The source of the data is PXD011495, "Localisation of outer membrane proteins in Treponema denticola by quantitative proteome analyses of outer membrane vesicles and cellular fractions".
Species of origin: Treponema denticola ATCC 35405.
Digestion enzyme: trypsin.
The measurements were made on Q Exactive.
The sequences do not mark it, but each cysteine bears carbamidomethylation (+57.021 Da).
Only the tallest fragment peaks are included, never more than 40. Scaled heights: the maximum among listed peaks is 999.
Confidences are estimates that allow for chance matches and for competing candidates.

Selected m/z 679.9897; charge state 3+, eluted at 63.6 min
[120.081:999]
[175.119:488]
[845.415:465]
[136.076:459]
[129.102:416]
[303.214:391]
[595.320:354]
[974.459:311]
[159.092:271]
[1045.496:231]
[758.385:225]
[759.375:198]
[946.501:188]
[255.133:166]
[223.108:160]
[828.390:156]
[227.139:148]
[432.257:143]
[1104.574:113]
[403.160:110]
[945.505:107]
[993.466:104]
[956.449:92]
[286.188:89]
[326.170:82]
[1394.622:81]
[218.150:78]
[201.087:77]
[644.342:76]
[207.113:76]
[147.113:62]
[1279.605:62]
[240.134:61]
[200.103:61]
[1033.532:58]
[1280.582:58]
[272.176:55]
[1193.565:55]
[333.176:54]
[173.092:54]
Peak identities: immonium F = 120.081, immonium Y = 136.076, immonium W = 159.092, b3(2+) = 173.092, y1 = 175.119, AE internal = 201.087, y2-17 = 286.188, y2 = 303.214, SEW internal = 403.160, y3 = 432.257, y4 = 595.320, b5 = 644.342, y5 = 758.385, b6 = 759.375, b7-18 = 828.390, y6 = 845.415, y7-18 = 956.449, y7 = 974.459, b8 = 993.466, y8 = 1045.496, y10 = 1279.605, b11 = 1280.582, y11 = 1394.622
Peptide: KSEWLDSFAESYYEKR, probability 0.99
Mods: none; Formula: C93H132N22O30; Calculated mass: 2036.9480 Da; Precursor mass error: -0.3 ppm; Matched intensity: 74%; Backbone bonds with an ion: 11 of 15; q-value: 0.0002; Taxon: Treponema denticola